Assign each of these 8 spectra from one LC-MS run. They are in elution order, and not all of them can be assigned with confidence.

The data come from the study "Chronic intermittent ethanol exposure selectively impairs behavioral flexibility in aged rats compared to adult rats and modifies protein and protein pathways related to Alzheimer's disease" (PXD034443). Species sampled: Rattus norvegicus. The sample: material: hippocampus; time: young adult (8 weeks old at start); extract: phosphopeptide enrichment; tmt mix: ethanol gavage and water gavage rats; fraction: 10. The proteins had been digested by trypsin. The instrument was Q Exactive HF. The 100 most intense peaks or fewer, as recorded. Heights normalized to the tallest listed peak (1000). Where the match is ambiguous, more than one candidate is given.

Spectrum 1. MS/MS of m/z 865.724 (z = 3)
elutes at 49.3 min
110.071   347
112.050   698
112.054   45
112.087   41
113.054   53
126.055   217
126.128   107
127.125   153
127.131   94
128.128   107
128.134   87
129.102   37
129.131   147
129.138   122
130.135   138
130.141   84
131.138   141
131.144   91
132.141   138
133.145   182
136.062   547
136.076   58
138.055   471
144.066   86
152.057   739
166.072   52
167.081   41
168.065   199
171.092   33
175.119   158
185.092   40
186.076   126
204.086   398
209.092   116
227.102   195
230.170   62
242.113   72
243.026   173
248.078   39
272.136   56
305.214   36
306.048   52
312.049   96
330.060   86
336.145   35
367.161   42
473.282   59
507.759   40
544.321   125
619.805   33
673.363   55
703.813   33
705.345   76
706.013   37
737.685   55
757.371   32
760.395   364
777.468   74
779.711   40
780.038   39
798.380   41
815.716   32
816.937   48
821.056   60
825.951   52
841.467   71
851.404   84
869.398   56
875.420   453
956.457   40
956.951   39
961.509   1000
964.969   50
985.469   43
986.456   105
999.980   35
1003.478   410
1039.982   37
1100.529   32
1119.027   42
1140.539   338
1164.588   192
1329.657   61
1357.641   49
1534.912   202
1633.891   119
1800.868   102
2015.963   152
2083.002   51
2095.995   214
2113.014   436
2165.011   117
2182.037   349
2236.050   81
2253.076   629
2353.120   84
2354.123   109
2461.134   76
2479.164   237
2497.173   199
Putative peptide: [+42.0106]-TTAS[+79.9663]PSQVRQNYHQDSEAAINR
Reliability: 70%
Other possibilities: [+42.0106]-TT[+79.9663]ASPSQVRQNYHQDSEAAINR, 25%
Measured neutral mass: 2594.150 Da
Marked peaks for the first candidate: 110.071 [imm(H)]; 112.087 [imm(R-NH3)]; 126.128 [reporter ion]; 127.125 [reporter ion]; 127.131 [reporter ion]; 128.128 [reporter ion]; 128.134 [reporter ion]; 129.131 [reporter ion]; 129.138 [reporter ion]; 130.135 [reporter ion]; 130.141 [reporter ion]; 131.138 [reporter ion]; 131.144 [reporter ion]; 132.141 [reporter ion]; 133.145 [reporter ion]; 136.076 [imm(Y)]; 144.066 [b1]; 175.119 [y1]; 227.102 [b2-H2O]; 272.136 [y2-NH3]; 473.282 [y4]; 544.321 [y5]; 673.363 [y6]; 760.395 [y7]; 851.404 [y14^2+]; 869.398 [b15-H3PO4^2+]; 875.420 [y8]; 956.457 [y16-NH3^2+]; 956.951 [y16-NH3^2+ isotope]; 964.969 [y16^2+]; 985.469 [y9-H2O]; 986.456 [y9-NH3]; 999.980 [y17-NH3^2+]; 1003.478 [y9]; 1140.539 [y10]; 1357.641 [b12-H3PO4]; 1800.868 [y15]; 2015.963 [y17]; 2095.995 [y18-NH3]; 2113.014 [y18]; 2182.037 [y19-H3PO4]; 2253.076 [y20-H3PO4]

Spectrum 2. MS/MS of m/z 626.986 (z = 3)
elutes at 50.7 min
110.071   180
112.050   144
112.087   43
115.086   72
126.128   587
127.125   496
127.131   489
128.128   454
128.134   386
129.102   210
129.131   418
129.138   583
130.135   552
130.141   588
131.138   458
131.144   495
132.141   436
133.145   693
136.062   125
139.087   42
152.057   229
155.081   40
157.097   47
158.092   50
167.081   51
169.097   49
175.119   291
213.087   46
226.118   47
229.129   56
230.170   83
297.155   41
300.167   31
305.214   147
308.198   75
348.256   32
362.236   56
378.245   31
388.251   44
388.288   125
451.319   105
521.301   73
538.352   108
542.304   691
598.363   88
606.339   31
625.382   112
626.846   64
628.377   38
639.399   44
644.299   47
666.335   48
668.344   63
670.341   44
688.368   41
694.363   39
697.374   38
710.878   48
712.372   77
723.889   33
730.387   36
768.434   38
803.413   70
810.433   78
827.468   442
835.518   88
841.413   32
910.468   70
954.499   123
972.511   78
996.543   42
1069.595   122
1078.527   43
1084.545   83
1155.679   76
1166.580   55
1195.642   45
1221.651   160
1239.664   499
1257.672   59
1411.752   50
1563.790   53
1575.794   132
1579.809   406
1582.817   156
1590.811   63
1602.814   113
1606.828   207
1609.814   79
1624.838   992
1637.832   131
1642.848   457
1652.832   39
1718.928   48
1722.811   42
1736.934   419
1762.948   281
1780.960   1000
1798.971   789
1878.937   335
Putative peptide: [+304.2071]-GPRPDLETS[+79.9663]PGAAAR
Reliability: 70%
Other possibilities: [+304.2071]-GPRPDLET[+79.9663]SPGAAAR, 25%
Measured neutral mass: 1877.936 Da
Marked peaks for the first candidate: 112.087 [imm(R-NH3)]; 126.128 [reporter ion]; 127.125 [reporter ion]; 127.131 [reporter ion]; 128.128 [reporter ion]; 128.134 [reporter ion]; 129.131 [reporter ion]; 129.138 [reporter ion]; 130.135 [reporter ion]; 130.141 [reporter ion]; 131.138 [reporter ion]; 131.144 [reporter ion]; 132.141 [reporter ion]; 133.145 [reporter ion]; 158.092 [y1-NH3]; 175.119 [y1]; 226.118 [PGA internal]; 229.129 [y2-NH3]; 297.155 [PGAA internal]; 300.167 [y3-NH3]; 305.214 [cleaved tag]; 308.198 [b3^2+]; 362.236 [b1]; 542.304 [y6]; 598.363 [b3-NH3]; 697.374 [b11-H3PO4^2+]; 712.372 [y8-H3PO4]; 827.468 [b5]; 841.413 [y9-H3PO4]; 954.499 [y10-H3PO4]; 1069.595 [b7]; 1166.580 [y12-H3PO4]; 1239.664 [b9-H3PO4]; 1878.937 [prec]

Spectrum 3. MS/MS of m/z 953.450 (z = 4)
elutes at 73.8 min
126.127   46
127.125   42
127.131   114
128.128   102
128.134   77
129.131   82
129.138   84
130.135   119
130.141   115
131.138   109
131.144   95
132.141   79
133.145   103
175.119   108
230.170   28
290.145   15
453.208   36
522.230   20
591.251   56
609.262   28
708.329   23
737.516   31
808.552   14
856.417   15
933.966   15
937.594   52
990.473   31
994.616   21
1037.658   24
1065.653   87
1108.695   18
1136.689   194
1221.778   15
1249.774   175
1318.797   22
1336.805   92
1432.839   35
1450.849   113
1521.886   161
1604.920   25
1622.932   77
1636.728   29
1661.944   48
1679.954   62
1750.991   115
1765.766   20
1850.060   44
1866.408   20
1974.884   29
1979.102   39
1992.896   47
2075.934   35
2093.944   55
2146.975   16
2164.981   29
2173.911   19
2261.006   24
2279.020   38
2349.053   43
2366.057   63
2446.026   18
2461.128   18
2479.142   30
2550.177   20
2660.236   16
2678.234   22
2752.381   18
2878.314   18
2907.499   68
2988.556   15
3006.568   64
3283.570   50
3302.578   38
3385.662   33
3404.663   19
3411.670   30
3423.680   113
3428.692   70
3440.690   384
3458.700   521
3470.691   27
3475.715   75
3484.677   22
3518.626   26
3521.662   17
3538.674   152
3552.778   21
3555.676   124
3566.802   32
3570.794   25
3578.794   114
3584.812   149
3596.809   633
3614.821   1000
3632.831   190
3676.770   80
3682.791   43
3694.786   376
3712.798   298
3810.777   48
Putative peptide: [+304.2071]-K[+304.2071]AEGAALSNATGAVESTSQAGDRGS[+79.9663]VSS[+79.9663]YDR
Reliability: 70%
Other possibilities: [+304.2071]-K[+304.2071]AEGAALSNATGAVESTSQAGDRGS[+79.9663]VS[+79.9663]SYDR, 20%
Protein match: Protein kinase C and casein kinase substrate in neurons protein 1 (Pacsin1, Q9Z0W5)
Measured neutral mass: 3809.771 Da
Marked peaks for the first candidate: 126.127 [reporter ion]; 127.125 [reporter ion]; 127.131 [reporter ion]; 128.128 [reporter ion]; 128.134 [reporter ion]; 129.131 [reporter ion]; 129.138 [reporter ion]; 130.135 [reporter ion]; 130.141 [reporter ion]; 131.138 [reporter ion]; 131.144 [reporter ion]; 132.141 [reporter ion]; 133.145 [reporter ion]; 175.119 [y1]; 290.145 [y2]; 453.208 [y3]; 522.230 [y4-H3PO4]; 609.262 [y5-H3PO4]; 708.329 [y6-H3PO4]; 737.516 [b1]; 808.552 [b2]; 937.594 [b3]; 994.616 [b4]; 1037.658 [a5]; 1065.653 [b5]; 1108.695 [a6]; 1136.689 [b6]; 1221.778 [a7]; 1249.774 [b7]; 1318.797 [b8-H2O]; 1336.805 [b8]; 1432.839 [b9-H2O]; 1450.849 [b9]; 1521.886 [b10]; 1604.920 [b11-H2O]; 1622.932 [b11]; 1661.944 [b12-H2O]; 1679.954 [b12]; 1750.991 [b13]; 1850.060 [b14]; 1979.102 [b15]; 2907.499 [b25-H3PO4]; 3006.568 [b26-H3PO4]; 3423.680 [b29-H3PO4]; 3521.662 [b29]; 3538.674 [b30-H3PO4]; 3810.777 [prec]

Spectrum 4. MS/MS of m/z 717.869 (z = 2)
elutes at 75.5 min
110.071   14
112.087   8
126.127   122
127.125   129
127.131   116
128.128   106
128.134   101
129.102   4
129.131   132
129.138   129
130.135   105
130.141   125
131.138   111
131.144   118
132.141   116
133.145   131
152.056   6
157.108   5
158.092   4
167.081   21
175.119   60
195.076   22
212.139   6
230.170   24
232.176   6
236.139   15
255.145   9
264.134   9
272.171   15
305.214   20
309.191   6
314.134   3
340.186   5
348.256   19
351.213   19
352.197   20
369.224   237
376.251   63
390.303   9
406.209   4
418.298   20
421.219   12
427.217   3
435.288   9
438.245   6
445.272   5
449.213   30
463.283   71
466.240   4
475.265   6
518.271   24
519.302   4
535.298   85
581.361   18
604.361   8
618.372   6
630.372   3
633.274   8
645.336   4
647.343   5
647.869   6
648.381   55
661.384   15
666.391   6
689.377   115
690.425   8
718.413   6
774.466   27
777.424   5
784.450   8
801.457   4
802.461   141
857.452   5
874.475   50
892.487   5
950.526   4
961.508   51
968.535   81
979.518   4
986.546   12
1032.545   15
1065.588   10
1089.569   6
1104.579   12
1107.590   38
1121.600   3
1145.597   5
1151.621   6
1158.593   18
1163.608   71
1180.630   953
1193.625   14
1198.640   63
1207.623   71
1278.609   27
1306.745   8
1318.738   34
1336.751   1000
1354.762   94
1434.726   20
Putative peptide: [+304.2071]-ASPELPS[+79.9663]PPR
Reliability: 99%
Matched intensity: 50%
Protein match: Oxysterol-binding protein (Osbp2, D3ZHG4)
Measured neutral mass: 1433.723 Da
Marked peaks: 112.087 [imm(R-NH3)]; 126.127 [reporter ion]; 127.125 [reporter ion]; 127.131 [reporter ion]; 128.128 [reporter ion]; 128.134 [reporter ion]; 129.131 [reporter ion]; 129.138 [reporter ion]; 130.135 [reporter ion]; 130.141 [reporter ion]; 131.138 [reporter ion]; 131.144 [reporter ion]; 132.141 [reporter ion]; 133.145 [reporter ion]; 157.108 [y1-H2O]; 158.092 [y1-NH3]; 175.119 [y1]; 255.145 [y2-NH3]; 272.171 [y2]; 305.214 [cleaved tag]; 314.134 [SPE internal]; 340.186 [PEL internal]; 348.256 [a1]; 351.213 [y3-H2O]; 352.197 [y3-NH3]; 369.224 [y3]; 376.251 [b1]; 427.217 [SPEL internal]; 435.288 [a2]; 438.245 [y4-H3PO4]; 445.272 [b2-H2O]; 463.283 [b2]; 535.298 [y5-H3PO4]; 633.274 [y5]; 648.381 [y6-H3PO4]; 661.384 [a4]; 689.377 [b4]; 774.466 [a5]; 777.424 [y7-H3PO4]; 784.450 [b5-H2O]; 802.461 [b5]; 874.475 [y8-H3PO4]; 961.508 [y9-H3PO4]; 968.535 [b7-H3PO4]; 1065.588 [b8-H3PO4]; 1434.726 [prec]

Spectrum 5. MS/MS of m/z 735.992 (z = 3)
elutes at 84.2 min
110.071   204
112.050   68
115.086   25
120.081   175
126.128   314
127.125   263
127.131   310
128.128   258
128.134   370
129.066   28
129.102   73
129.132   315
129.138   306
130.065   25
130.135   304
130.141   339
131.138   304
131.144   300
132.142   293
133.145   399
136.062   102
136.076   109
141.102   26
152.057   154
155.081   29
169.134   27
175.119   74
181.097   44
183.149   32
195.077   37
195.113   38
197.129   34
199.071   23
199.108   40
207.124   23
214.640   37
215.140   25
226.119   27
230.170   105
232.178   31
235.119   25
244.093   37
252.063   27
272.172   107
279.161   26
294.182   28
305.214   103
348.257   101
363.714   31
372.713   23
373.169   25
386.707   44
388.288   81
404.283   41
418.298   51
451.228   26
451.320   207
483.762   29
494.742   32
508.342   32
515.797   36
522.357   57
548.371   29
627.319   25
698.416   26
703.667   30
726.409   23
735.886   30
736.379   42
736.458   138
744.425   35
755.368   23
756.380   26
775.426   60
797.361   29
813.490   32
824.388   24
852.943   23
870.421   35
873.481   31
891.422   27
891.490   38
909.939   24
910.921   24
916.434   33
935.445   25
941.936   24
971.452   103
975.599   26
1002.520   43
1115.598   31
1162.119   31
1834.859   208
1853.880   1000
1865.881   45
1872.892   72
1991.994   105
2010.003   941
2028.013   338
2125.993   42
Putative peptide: [+304.2071]-LS[+79.9663]S[+79.9663]TSFMSEQSERPR
Reliability: 30%
Other possibilities: [+304.2071]-LS[+79.9663]STS[+79.9663]FMSEQSERPR, 20%; [+304.2071]-LS[+79.9663]ST[+79.9663]SFMSEQSERPR, 15%; [+304.2071]-LSS[+79.9663]TS[+79.9663]FMSEQSERPR, 10%
Measured neutral mass: 2204.954 Da
Marked peaks for the first candidate: 120.081 [imm(F)]; 126.128 [reporter ion]; 127.125 [reporter ion]; 127.131 [reporter ion]; 128.128 [reporter ion]; 128.134 [reporter ion]; 129.132 [reporter ion]; 129.138 [reporter ion]; 130.135 [reporter ion]; 130.141 [reporter ion]; 131.138 [reporter ion]; 131.144 [reporter ion]; 132.142 [reporter ion]; 133.145 [reporter ion]; 175.119 [y1]; 214.640 [y3^2+]; 272.172 [y2]; 279.161 [y4^2+]; 305.214 [cleaved tag]; 386.707 [y6^2+]; 418.298 [b1]; 451.228 [y7^2+]; 494.742 [y8^2+]; 627.319 [y5-NH3]; 755.368 [b4-H3PO4]; 971.452 [y8-NH3]

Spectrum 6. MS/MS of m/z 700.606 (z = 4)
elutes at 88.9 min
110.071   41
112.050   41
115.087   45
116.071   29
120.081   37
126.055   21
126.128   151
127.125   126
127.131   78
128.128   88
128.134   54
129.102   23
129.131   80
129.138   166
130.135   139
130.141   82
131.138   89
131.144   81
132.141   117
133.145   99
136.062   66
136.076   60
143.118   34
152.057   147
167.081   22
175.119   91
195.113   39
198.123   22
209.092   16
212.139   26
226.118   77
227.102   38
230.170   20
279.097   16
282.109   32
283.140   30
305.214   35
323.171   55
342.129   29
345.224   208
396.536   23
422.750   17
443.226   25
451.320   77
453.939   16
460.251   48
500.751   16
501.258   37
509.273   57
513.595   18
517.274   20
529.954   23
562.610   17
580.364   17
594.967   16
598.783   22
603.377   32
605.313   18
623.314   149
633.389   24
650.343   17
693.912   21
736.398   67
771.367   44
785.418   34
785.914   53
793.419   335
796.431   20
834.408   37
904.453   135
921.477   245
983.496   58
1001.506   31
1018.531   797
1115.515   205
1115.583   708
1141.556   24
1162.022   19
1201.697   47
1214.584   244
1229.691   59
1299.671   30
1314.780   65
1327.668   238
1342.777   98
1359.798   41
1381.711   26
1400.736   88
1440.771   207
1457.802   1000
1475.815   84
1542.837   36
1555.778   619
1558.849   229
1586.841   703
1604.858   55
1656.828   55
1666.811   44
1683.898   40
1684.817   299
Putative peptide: [+304.2071]-SRS[+79.9663]ERDVLLDEPPQGLYDAVR
Reliability: 90%
Other possibilities: [+304.2071]-S[+79.9663]RSERDVLLDEPPQGLYDAVR, 5%
Matched intensity: 80%
Protein match: Vesicular acetylcholine transporter (Slc18a3, Q62666)
Measured neutral mass: 2798.395 Da
Marked peaks for the first candidate: 126.128 [reporter ion]; 127.125 [reporter ion]; 127.131 [reporter ion]; 128.128 [reporter ion]; 128.134 [reporter ion]; 129.131 [reporter ion]; 129.138 [reporter ion]; 130.135 [reporter ion]; 130.141 [reporter ion]; 131.138 [reporter ion]; 131.144 [reporter ion]; 132.141 [reporter ion]; 133.145 [reporter ion]; 136.076 [imm(Y)]; 175.119 [y1]; 195.113 [PP internal]; 198.123 [PQ-CO internal]; 209.092 [EP-H2O internal]; 226.118 [PQ internal]; 227.102 [EP internal]; 279.097 [YD internal]; 283.140 [PQG internal]; 305.214 [cleaved tag]; 323.171 [PPQ internal]; 342.129 [DEP internal]; 345.224 [y3]; 443.226 [b8^3+]; 460.251 [y4]; 500.751 [b5^2+]; 501.258 [y9-NH3^2+]; 509.273 [b6-H3PO4^2+]; 623.314 [y5]; 736.398 [y6]; 793.419 [y7]; 834.408 [b11-NH3^2+]; 904.453 [y8-NH3]; 921.477 [y8]; 1001.506 [y9-NH3]; 1018.531 [y9]; 1115.515 [b6]; 1115.583 [y10]; 1214.584 [b7]; 1229.691 [b8-H3PO4]; 1299.671 [a8]; 1327.668 [b8]; 1342.777 [b9-H3PO4]; 1457.802 [b10-H3PO4]; 1555.778 [b10]; 1586.841 [b11-H3PO4]; 1656.828 [a11]; 1666.811 [b11-H2O]; 1683.898 [b12-H3PO4]; 1684.817 [b11]

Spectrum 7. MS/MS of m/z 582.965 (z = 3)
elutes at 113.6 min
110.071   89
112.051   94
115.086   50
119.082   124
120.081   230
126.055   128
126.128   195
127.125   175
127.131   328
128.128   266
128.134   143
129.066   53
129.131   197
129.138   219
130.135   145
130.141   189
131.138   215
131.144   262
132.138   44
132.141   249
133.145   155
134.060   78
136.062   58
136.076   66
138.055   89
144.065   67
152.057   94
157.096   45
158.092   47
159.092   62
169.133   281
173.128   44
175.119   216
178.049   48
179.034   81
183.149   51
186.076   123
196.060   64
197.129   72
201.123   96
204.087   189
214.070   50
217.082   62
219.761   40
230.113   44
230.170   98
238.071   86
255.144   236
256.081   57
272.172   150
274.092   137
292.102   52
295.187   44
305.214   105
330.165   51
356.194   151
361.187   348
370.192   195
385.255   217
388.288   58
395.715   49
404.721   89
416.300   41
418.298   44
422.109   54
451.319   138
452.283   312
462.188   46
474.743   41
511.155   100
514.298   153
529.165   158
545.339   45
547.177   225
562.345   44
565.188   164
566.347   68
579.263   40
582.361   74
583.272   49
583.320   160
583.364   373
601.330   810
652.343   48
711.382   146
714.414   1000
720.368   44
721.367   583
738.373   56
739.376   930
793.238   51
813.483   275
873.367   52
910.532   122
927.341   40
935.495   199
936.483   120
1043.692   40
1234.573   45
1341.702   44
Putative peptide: [+304.2071]-FMS[+79.9663]SPVLSELPR
Reliability: 50%
Other possibilities: [+304.2071]-FMSS[+79.9663]PVLSELPR, 50%
Protein match: Proline rich 5 like (Prr5l, F1LQP5)
Measured neutral mass: 1745.873 Da
Marked peaks for the first candidate: 120.081 [imm(F)]; 126.128 [reporter ion]; 127.125 [reporter ion]; 127.131 [reporter ion]; 128.128 [reporter ion]; 128.134 [reporter ion]; 129.131 [reporter ion]; 129.138 [reporter ion]; 130.135 [reporter ion]; 130.141 [reporter ion]; 131.138 [reporter ion]; 131.144 [reporter ion]; 132.138 [reporter ion]; 132.141 [reporter ion]; 133.145 [reporter ion]; 158.092 [y1-NH3]; 169.133 [PV-CO internal]; 173.128 [LS-CO internal]; 175.119 [y1]; 197.129 [PV internal]; 201.123 [LS internal]; 217.082 [SE internal]; 255.144 [y2-NH3]; 272.172 [y2]; 305.214 [cleaved tag]; 330.165 [LSE internal]; 385.255 [y3]; 452.283 [b1]; 514.298 [y4]; 601.330 [y5]; 652.343 [b3-H3PO4]; 714.414 [y6]; 739.376 [b4-H3PO4]; 813.483 [y7]; 910.532 [y8]; 935.495 [b6-H3PO4]

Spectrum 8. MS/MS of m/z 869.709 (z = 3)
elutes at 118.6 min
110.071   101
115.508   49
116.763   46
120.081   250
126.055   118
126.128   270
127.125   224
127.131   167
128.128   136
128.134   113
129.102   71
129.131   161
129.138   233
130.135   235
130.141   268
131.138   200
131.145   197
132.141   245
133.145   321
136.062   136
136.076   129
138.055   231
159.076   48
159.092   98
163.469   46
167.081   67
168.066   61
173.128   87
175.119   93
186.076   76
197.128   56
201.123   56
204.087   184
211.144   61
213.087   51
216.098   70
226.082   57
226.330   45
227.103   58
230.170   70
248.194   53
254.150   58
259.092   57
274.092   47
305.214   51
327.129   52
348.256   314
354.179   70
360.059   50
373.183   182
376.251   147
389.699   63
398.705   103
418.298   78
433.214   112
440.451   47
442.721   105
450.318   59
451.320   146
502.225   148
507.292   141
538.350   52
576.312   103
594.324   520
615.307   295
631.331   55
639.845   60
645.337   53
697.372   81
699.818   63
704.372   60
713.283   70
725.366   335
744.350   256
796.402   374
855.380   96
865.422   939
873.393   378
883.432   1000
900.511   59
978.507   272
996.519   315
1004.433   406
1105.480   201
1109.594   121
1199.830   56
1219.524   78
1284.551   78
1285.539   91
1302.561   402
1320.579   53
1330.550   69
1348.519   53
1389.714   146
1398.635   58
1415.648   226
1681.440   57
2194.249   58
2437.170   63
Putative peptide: [+304.2071]-AMSMASILT[+79.9663]NTMEELEES[+79.9663]R
Reliability: 98%
Matched intensity: 66%
Measured neutral mass: 2606.105 Da
Marked peaks: 126.128 [reporter ion]; 127.125 [reporter ion]; 127.131 [reporter ion]; 128.128 [reporter ion]; 128.134 [reporter ion]; 129.131 [reporter ion]; 129.138 [reporter ion]; 130.135 [reporter ion]; 130.141 [reporter ion]; 131.138 [reporter ion]; 131.145 [reporter ion]; 132.141 [reporter ion]; 133.145 [reporter ion]; 159.076 [AS internal]; 173.128 [SI-CO internal]; 175.119 [y1]; 201.123 [SI internal]; 216.098 [NT internal]; 259.092 [EE internal]; 305.214 [cleaved tag]; 348.256 [a1]; 373.183 [y3-H3PO4]; 376.251 [b1]; 502.225 [y4-H3PO4]; 507.292 [b2]; 576.312 [b3-H2O]; 594.324 [b3]; 615.307 [y5-H3PO4]; 697.372 [a4]; 713.283 [y5]; 725.366 [b4]; 744.350 [y6-H3PO4]; 796.402 [b5]; 865.422 [b6-H2O]; 873.393 [y7-H3PO4]; 883.432 [b6]; 978.507 [b7-H2O]; 996.519 [b7]; 1004.433 [y8-H3PO4]; 1105.480 [y9-H3PO4]; 1109.594 [b8]; 1219.524 [y10-H3PO4]